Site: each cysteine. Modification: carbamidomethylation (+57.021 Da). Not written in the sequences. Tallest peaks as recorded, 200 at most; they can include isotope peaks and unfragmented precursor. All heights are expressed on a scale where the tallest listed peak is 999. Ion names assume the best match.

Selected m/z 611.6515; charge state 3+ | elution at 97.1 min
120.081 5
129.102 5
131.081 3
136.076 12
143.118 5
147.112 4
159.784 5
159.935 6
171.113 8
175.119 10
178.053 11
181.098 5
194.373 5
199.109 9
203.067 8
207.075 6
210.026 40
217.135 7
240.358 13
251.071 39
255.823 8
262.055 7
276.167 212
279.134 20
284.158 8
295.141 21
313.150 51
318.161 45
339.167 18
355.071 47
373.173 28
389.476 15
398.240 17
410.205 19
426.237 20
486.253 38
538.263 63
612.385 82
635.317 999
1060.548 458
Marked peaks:
120.081 → imm(F)
143.118 → LG-CO internal
171.113 → LG internal
175.119 → y1
181.098 → PT-H2O internal
199.109 → PT internal
203.067 → b2
276.167 → y2
295.141 → PTN-H2O internal
313.150 → PTN internal
318.161 → y5++
373.173 → b4
426.237 → PTNI internal
486.253 → b5
538.263 → y4
635.317 → y5
1060.548 → y9
Call: SDLGLTSVPTNIPFDTR [90%]
Mods: none
Formula: C80H129N21O28
Error: +0.6 ppm
Share of listed intensity explained: 83%
Bonds covered: 8 of 16
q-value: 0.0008
Taxon: Homo sapiens

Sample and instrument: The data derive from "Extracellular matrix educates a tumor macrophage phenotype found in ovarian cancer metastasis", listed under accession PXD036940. Biological source: Homo sapiens. Sample details: clinical group: ovarian cancer metastasis; extract: ECM enrichment, urea solubilization, trypsin digest. Cleavage enzyme: trypsin. Run on Q Exactive.